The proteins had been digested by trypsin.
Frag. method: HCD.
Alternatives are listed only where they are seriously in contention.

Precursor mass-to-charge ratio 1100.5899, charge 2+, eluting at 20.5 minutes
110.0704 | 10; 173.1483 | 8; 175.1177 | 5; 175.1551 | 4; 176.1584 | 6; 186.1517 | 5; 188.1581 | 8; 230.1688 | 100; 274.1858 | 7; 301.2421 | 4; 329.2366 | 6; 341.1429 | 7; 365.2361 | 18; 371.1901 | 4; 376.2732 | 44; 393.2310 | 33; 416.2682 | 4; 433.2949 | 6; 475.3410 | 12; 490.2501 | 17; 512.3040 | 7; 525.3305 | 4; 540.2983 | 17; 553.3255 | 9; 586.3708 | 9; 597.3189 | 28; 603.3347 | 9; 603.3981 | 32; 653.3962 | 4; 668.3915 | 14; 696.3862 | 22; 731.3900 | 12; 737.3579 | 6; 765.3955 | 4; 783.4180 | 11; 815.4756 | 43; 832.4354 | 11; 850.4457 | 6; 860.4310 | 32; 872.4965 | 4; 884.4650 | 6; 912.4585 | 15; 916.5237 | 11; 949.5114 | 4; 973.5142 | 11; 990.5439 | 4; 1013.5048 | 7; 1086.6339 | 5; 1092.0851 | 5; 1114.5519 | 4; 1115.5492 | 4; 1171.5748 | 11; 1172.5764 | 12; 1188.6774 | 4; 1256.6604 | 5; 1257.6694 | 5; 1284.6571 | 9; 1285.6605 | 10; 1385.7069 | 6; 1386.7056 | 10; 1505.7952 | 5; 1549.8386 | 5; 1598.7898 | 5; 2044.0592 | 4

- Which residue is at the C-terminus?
  K = lysine.

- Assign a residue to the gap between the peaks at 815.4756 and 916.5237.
  Gap: 101.0481 | Match: threonine (T) | Residue mass: 101.0477

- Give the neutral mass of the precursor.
  First m/z − 1.00728, then × 2: 2199.165 Da.

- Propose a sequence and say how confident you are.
  1. (tmt)-YFGVSETTGLTPDQVK(tmt), probability 0.99

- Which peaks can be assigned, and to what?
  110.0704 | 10 [unassigned]; 173.1483 | 8 [unassigned]; 175.1177 | 5 [unassigned]; 175.1551 | 4 [unassigned]; 176.1584 | 6 [unassigned]; 186.1517 | 5 [unassigned]; 188.1581 | 8 [unassigned]; 230.1688 | 100 [intact tag]; 274.1858 | 7 [unassigned]; 301.2421 | 4 [unassigned]; 329.2366 | 6 [unassigned]; 341.1429 | 7 [int(PDQ)]; 365.2361 | 18 [a1+]; 371.1901 | 4 [unassigned]; 376.2732 | 44 [y1+]; 393.2310 | 33 [b1+]; 416.2682 | 4 [unassigned]; 433.2949 | 6 [unassigned]; 475.3410 | 12 [y2+]; 490.2501 | 17 [unassigned]; 512.3040 | 7 [a2+]; 525.3305 | 4 [unassigned]; 540.2983 | 17 [b2+]; 553.3255 | 9 [unassigned]; 586.3708 | 9 [y3-NH3+]; 597.3189 | 28 [b3+]; 603.3347 | 9 [unassigned]; 603.3981 | 32 [y3+]; 653.3962 | 4 [unassigned]; 668.3915 | 14 [a4+]; 696.3862 | 22 [b4+]; 731.3900 | 12 [unassigned]; 737.3579 | 6 [unassigned]; 765.3955 | 4 [unassigned]; 783.4180 | 11 [b5+]; 815.4756 | 43 [y5+]; 832.4354 | 11 [unassigned]; 850.4457 | 6 [unassigned]; 860.4310 | 32 [unassigned]; 872.4965 | 4 [unassigned]; 884.4650 | 6 [a6+]; 912.4585 | 15 [b6+]; 916.5237 | 11 [y6+]; 949.5114 | 4 [unassigned]; 973.5142 | 11 [unassigned]; 990.5439 | 4 [unassigned]; 1013.5048 | 7 [b7+]; 1086.6339 | 5 [y8+]; 1092.0851 | 5 [precursor-NH3++]; 1114.5519 | 4 [b8+]; 1115.5492 | 4 [b8+ 13C]; 1171.5748 | 11 [b9+]; 1172.5764 | 12 [b9+ 13C]; 1188.6774 | 4 [unassigned]; 1256.6604 | 5 [a10+]; 1257.6694 | 5 [a10+ 13C]; 1284.6571 | 9 [b10+]; 1285.6605 | 10 [b10+ 13C]; 1385.7069 | 6 [b11+]; 1386.7056 | 10 [unassigned]; 1505.7952 | 5 [unassigned]; 1549.8386 | 5 [unassigned]; 1598.7898 | 5 [unassigned]; 2044.0592 | 4 [unassigned]

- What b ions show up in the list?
  b1, b2, b3, b4, b5, b6, b7, b8, b9, b10 and b11.

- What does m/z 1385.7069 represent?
  m/z: 1385.7069 | Ion: b11+ | Description: the first 11 residues (YFGVSETTGLT), charge 1+